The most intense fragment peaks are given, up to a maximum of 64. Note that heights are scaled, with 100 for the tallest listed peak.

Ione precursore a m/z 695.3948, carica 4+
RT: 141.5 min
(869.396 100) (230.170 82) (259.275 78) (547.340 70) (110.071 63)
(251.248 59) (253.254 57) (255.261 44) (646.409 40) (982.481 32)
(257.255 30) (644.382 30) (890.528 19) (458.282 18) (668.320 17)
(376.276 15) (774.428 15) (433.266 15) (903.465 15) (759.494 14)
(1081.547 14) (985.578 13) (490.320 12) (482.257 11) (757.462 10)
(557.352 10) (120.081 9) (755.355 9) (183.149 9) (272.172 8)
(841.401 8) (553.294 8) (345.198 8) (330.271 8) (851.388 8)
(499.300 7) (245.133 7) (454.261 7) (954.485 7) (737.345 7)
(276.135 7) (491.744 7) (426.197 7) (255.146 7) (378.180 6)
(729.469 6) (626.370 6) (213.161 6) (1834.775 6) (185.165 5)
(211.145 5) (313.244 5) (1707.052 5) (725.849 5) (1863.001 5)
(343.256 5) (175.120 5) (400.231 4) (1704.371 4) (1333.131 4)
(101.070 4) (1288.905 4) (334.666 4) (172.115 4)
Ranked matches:
  [+229.1629]-LDVSILDK[+229.1629]PLGEHEFQVQPR (0.99)
Modified residues: a TMT 6/10/11-plex tag on the N-terminus and a TMT 6/10/11-plex tag on K8
Monoisotopic mass: 2777.5482 Da
Intensity explained: 28%
Cleavages seen: 12 of 19
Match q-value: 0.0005
Order taken from the database: L6-D7, K8-H13, F15-Q16
Fragment assignments: intact tag 230.170 | Imm-H 110.071 | b4 644.382 | b2 458.282 | y6 774.428 | y7 903.465 | b7 985.578 | b5 757.462 | b3 557.352 | Imm-F 120.081 | y2 272.172 | y4 499.300 | y2-NH3 255.146 | a5 729.469 | b4-H2O 626.370 | b1 343.256 | y1 175.120 | y3 400.231 | Imm-Q 101.070
Probable second peptide in the scan: [+229.1629]-DHADSNIVIMLVGNK[+229.1629]/3 at m/z 695.39, with y1 376.276 | b2 482.257 | y2 490.320 | y3 547.340 | b3 553.294 | y4 646.409 | b4 668.320 | b5 755.355 | y5 759.494 | b6 869.396 | b7 982.481 | b8 1081.547

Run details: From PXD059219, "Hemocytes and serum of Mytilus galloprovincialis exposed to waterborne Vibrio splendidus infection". The sample was obtained from Mytilus galloprovincialis. The sample: run type: fraction series; material: hemocytes; tmt mix: 5 control and 5 Vibrio splendidus infected pools; fraction: high pH fraction 6. The protease used was trypsin. For these measurements the instrument was LTQ Orbitrap Elite.